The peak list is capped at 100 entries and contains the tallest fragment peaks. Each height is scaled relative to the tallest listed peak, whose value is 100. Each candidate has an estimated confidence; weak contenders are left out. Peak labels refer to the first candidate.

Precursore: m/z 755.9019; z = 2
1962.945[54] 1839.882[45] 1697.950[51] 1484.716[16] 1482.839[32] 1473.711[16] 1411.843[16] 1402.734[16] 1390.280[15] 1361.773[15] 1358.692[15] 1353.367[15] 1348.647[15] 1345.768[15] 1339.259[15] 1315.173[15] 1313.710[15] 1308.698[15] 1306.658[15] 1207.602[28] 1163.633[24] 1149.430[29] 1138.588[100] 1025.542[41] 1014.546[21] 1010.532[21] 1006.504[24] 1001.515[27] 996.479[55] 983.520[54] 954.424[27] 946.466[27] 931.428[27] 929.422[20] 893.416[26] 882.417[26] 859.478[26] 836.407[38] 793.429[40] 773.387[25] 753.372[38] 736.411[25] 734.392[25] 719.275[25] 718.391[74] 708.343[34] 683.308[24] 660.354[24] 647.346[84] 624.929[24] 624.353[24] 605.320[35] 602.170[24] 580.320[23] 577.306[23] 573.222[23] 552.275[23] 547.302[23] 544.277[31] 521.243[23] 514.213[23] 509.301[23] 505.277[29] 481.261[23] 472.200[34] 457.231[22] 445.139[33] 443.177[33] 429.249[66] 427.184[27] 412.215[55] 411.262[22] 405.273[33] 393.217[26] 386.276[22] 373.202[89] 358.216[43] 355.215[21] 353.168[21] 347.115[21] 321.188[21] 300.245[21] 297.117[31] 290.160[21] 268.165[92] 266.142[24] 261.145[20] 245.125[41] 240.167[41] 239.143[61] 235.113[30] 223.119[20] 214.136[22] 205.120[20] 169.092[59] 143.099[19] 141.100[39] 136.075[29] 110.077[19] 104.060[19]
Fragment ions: 205.120 -> y2 +VS, 373.202 -> y4 +PA, 793.429 -> y8, 290.160 -> b3 +AAF, 647.346 -> b6 +PFL, 718.391 -> b7 +A, 1025.542 -> b10 +YSG, 1138.588 -> b11 +I, 1306.658 -> b13 +PA, 136.075 -> imm Y
Hits:
1. AAFPFLAYSGIPAVS	0.90
Mods: none | Molecular formula: C74H107N15O19 | Calculated mass: 1509.7868 Da | Explained intensity: 17% | Bond coverage: 6 of 14 | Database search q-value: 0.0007 | Species: Homo sapiens | Measured neutral mass: 1509.789 Da | Order not shown by the fragments: A1-F3, P4-L6, Y8-G10, P12-A13, V14-S15

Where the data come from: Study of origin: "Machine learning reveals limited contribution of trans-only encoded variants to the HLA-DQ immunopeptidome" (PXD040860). The specimen is from Homo sapiens. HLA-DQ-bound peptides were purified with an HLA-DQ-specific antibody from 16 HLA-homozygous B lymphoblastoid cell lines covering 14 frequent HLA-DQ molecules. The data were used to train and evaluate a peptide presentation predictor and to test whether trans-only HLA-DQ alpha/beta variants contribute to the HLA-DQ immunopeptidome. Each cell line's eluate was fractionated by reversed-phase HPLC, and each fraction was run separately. Experimental condition: run type: fraction series; strain: IHW09013; material: HLA-homozygous B lymphoblastoid cells; medium: RPMI with 15% fetal bovine serum and sodium pyruvate; extract: HLA-DQ-bound peptides (SPVL3 antibody affinity eluate); fraction: RP-HPLC fraction 27. Digestion: none; peptides measured without protease treatment. Measurements were performed with TripleTOF 5600 as the instrument.